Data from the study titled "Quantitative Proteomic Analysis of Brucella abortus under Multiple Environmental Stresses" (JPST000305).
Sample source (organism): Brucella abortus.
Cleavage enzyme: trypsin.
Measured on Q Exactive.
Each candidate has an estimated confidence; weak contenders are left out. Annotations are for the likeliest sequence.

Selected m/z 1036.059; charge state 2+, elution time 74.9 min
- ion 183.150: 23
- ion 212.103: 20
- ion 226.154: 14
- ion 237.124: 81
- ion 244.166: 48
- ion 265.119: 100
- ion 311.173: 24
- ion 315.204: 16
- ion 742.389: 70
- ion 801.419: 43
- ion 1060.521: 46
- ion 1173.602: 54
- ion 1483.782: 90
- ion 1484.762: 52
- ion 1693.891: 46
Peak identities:
244.166 y2 +PK
315.204 y3 +A
801.419 y8
1060.521 y10 +C(+57.02)V
1173.602 y11 +L
1483.782 y14 +PNV
742.389 y14++
1693.891 y16 +PL
265.119 b2 +TY
226.154 y2-H2O
237.124 a2
212.103 int(PN)
311.173 int(PNV)
Candidates:
1. TYLPLPNVLC(+57.02)VGGSWVAPK 90%
Mods: carbamidomethylation on C10
Molecular formula: C97H151N23O25S
Calculated mass: 2070.0972 Da
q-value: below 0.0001
Organism: Brucella abortus
Order not shown by the fragments: T1-Y2, P4-L5, P6-V8, C10-V11, G12-V16, P18-K19